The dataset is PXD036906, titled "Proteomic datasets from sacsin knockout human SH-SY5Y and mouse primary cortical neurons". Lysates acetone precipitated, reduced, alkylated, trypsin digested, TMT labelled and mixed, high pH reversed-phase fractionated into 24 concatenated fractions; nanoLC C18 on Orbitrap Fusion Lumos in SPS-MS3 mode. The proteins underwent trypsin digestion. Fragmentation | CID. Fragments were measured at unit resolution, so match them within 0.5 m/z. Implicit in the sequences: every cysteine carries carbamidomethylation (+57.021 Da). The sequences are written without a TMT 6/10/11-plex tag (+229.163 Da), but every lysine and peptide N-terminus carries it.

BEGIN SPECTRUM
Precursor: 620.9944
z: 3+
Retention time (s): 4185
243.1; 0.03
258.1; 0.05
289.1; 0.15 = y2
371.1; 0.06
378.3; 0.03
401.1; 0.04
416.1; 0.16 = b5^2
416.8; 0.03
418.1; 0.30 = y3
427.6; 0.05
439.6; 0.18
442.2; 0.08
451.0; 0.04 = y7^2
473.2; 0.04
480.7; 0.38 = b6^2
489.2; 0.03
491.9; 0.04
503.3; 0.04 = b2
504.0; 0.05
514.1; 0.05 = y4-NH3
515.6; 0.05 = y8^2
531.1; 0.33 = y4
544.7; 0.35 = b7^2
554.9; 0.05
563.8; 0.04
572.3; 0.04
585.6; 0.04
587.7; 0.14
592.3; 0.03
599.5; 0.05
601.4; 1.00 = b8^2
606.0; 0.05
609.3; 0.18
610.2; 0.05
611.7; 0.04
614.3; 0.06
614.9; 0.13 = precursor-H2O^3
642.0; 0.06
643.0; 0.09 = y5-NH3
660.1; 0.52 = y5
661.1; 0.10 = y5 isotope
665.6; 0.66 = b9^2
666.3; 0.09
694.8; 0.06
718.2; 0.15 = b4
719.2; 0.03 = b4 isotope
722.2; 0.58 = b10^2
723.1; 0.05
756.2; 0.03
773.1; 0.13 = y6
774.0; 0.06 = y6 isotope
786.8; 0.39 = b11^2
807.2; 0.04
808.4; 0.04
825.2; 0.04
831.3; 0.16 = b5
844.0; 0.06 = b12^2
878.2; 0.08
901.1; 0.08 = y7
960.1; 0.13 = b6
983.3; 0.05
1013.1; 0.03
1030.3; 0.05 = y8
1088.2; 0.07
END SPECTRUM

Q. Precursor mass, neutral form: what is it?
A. By the relation M = (m/z − 1.00728) × 3, M is 1859.961 Da.

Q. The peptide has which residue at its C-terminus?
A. The residue is arginine (R).

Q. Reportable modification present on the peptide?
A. No, none to report.

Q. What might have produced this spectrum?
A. LCSQLEQLELENR
Match probability: 0.99

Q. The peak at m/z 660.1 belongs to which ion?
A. m/z 660.1 is due to y5, that is, the last 5 residues (ELENR), charge 1+.

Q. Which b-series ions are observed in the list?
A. b2, b4, b5, b6, b7, b8, b9, b10, b11 and b12.